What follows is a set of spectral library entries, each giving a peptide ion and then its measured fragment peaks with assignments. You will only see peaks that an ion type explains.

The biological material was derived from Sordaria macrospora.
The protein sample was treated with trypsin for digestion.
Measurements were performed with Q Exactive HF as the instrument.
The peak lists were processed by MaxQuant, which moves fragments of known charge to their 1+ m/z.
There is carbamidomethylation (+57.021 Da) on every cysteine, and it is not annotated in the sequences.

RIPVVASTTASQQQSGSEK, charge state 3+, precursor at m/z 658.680
147.113   75 = y1;
159.077   10 = internal AS;
171.114   10 = internal VA;
175.120   14 = b3-H2O++;
216.098   16 = internal SQ;
242.196   9 = a2;
258.146   13 = y2-H2O;
270.193   13 = b2;
276.158   14 = y2;
420.210   28 = y4;
466.313   75 = b4;
507.242   55 = y5;
537.387   11 = a5;
565.382   100 = b5;
635.303   20 = y6;
636.420   84 = b6;
723.453   34 = b7;
746.336   15 = y7-NH3;
763.361   32 = y7;
806.490   17 = b8-H2O
Est. probability: 99%

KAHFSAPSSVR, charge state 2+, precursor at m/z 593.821
84.081   70 = imm(K-NH3);
110.072   100 = imm(H);
175.119   29 = y1;
182.129   12 = b2-H2O;
200.140   9 = b2;
209.103   34 = internal AH;
285.135   14 = internal HF;
319.190   13 = b3-H2O;
337.197   8 = b3;
545.303   15 = y5;
616.336   9 = y6;
703.377   66 = y7;
850.440   63 = y8
Est. probability: 99%

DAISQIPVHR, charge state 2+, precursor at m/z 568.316
84.045   3 = imm(Q-NH3);
86.097   100 = imm(L/I);
101.072   3 = imm(Q);
110.072   5 = imm(H);
159.077   6 = a2;
175.119   14 = y1;
187.072   11 = b2;
216.098   5 = internal SQ;
300.157   6 = b3;
491.276   3 = y4-NH3;
497.241   3 = b5-H2O;
508.300   34 = y4;
621.383   12 = y5;
749.446   4 = y6;
836.475   22 = y7
Est. probability: 99%